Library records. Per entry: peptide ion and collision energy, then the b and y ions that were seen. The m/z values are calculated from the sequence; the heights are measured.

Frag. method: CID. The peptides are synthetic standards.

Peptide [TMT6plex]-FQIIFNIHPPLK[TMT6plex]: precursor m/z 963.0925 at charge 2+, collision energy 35
376.276 = 80 <y1>
377.239 = 40 <b1>
489.360 = 30 <y2>
505.297 = 80 <b2>
586.413 = 120 <y3>
618.381 = 110 <b3>
670.390 = 10 <b9^2>
683.465 = 999 <y4>
731.465 = 140 <b4>
774.977 = 10 <y11^2>
775.458 = 20 <b11^2>
820.524 = 130 <y5>
878.534 = 90 <b5>
933.608 = 40 <y6>
992.577 = 180 <b6>
1047.651 = 50 <y7>
1105.661 = 320 <b7>
1194.720 = 80 <y8>
1242.720 = 470 <b8>
1307.804 = 60 <y9>
1339.772 = 20 <b9>
1420.888 = 20 <y10>
1548.946 = 10 <y11>
1549.909 = 20 <b11>

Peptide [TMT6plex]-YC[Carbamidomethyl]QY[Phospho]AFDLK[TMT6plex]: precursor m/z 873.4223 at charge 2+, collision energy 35
376.276 = 310 <y1>
393.234 = 130 <b1>
489.360 = 939 <y2>
553.264 = 90 <b2>
604.387 = 150 <y3>
677.309 = 20 <y8^2>
681.323 = 90 <b3>
751.455 = 110 <y4>
822.492 = 130 <y5>
924.352 = 100 <b4>
995.390 = 80 <b5>
1065.522 = 80 <y6>
1142.458 = 110 <b6>
1257.485 = 999 <b7>
1353.611 = 60 <y8>
1370.569 = 180 <b8>

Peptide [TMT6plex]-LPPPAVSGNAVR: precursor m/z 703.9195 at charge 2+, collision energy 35
343.254 = 350 <b1>
435.743 = 40 <y9^2>
440.307 = 20 <b2>
484.270 = 180 <y10^2>
516.289 = 10 <y5>
532.796 = 350 <y11^2>
603.321 = 30 <y6>
773.426 = 10 <y8>
804.518 = 10 <b6>
870.479 = 90 <y9>
967.532 = 70 <y10>
1064.585 = 999 <y11>
1232.720 = 10 <b11>

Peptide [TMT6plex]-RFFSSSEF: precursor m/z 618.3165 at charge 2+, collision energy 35
384.224 = 40 <b4^2>
386.271 = 40 <b1>
427.740 = 50 <b5^2>
471.256 = 150 <b6^2>
533.340 = 20 <b2>
535.777 = 999 <b7^2>
680.408 = 30 <b3>
767.440 = 20 <b4>
854.472 = 20 <b5>
941.504 = 50 <b6>
1070.547 = 80 <b7>

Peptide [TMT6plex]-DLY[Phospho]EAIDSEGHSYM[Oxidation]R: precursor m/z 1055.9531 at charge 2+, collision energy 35
345.197 = 120 <b1>
458.281 = 80 <b2>
485.218 = 20 <y3>
572.250 = 50 <y4>
701.311 = 70 <b3>
705.801 = 30 <y12^2>
709.309 = 30 <y5>
766.330 = 180 <y6>
770.332 = 40 <b11^2>
813.848 = 120 <b12^2>
827.316 = 50 <y13^2>
830.353 = 150 <b4>
883.858 = 80 <y14^2>
895.373 = 40 <y7>
901.391 = 220 <b5>
968.897 = 70 <b14^2>
982.405 = 709 <y8>
1014.475 = 849 <b6>
1097.432 = 160 <y9>
1129.502 = 999 <b7>
1210.516 = 70 <y10>
1216.534 = 40 <b8>
1281.553 = 70 <y11>
1345.576 = 130 <b9>
1402.598 = 50 <b10>
1410.595 = 60 <y12>
1539.657 = 90 <b11>
1626.689 = 10 <b12>
1653.625 = 30 <y13>
1766.709 = 80 <y14>
1936.787 = 40 <b14>

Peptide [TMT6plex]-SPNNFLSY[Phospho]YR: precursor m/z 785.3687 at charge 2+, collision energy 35
317.202 = 450 <b1>
338.182 = 60 <y2>
414.255 = 70 <b2>
528.298 = 80 <b3>
581.212 = 90 <y3>
627.271 = 60 <y9^2>
642.341 = 240 <b4>
668.244 = 270 <y4>
781.328 = 10 <y5>
789.409 = 90 <b5>
902.493 = 380 <b6>
928.396 = 190 <y6>
989.525 = 140 <b7>
1042.439 = 140 <y7>
1156.482 = 170 <y8>
1232.555 = 40 <b8>
1253.535 = 999 <y9>
1395.618 = 180 <b9>

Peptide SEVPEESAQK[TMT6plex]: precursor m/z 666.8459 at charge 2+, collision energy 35
217.082 = 20 <b2>
316.150 = 20 <b3>
376.276 = 70 <y1>
504.334 = 80 <y2>
509.274 = 999 <y7^2>
558.809 = 170 <y8^2>
575.371 = 50 <y3>
758.320 = 20 <b7>
791.446 = 50 <y5>
829.357 = 30 <b8>
920.489 = 10 <y6>
957.416 = 30 <b9>
1017.541 = 150 <y7>

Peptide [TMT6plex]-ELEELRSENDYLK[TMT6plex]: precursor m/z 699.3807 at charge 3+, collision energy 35
359.213 = 80 <b1>
376.276 = 150 <y1>
472.297 = 50 <b2>
489.360 = 120 <y2>
500.287 = 90 <b6^2>
543.803 = 20 <b7^2>
601.339 = 190 <b3>
608.325 = 100 <b8^2>
627.338 = 20 <y8^2>
652.423 = 589 <y3>
665.346 = 120 <b9^2>
683.880 = 789 <y9^2>
722.859 = 999 <b10^2>
730.382 = 400 <b4>
748.401 = 120 <y10^2>
767.450 = 70 <y4>
804.391 = 80 <b11^2>
812.923 = 50 <y11^2>
843.466 = 60 <b5>
860.933 = 70 <b12^2>
869.465 = 180 <y12^2>
881.493 = 90 <y5>
1010.536 = 10 <y6>
1086.599 = 20 <b7>
1097.568 = 50 <y7>
1215.642 = 10 <b8>
1444.712 = 20 <b10>

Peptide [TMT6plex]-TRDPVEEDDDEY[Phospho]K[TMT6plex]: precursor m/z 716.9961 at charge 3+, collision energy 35
244.163 = 20 <b2^2>
301.677 = 240 <b3^2>
331.218 = 20 <b1>
350.203 = 10 <b4^2>
376.276 = 100 <y1>
399.737 = 100 <b5^2>
464.258 = 160 <b6^2>
487.319 = 30 <b2>
489.705 = 20 <y5^2>
528.780 = 160 <b7^2>
547.218 = 20 <y6^2>
586.293 = 999 <b8^2>
602.346 = 260 <b3>
619.305 = 160 <y2>
643.807 = 509 <b9^2>
676.261 = 30 <y8^2>
699.399 = 270 <b4>
701.320 = 350 <b10^2>
725.795 = 10 <y9^2>
748.348 = 60 <y3>
765.841 = 150 <b11^2>
774.321 = 190 <y10^2>
798.467 = 20 <b5>
831.835 = 10 <y11^2>
863.375 = 330 <y4>
887.356 = 50 <b12^2>
909.885 = 20 <y12^2>
927.510 = 20 <b6>
978.402 = 240 <y5>
1056.552 = 30 <b7>
1093.429 = 70 <y6>
1171.579 = 20 <b8>
1222.471 = 20 <y7>
1286.606 = 10 <b9>
1351.514 = 10 <y8>
1530.676 = 10 <b11>
1547.635 = 60 <y10>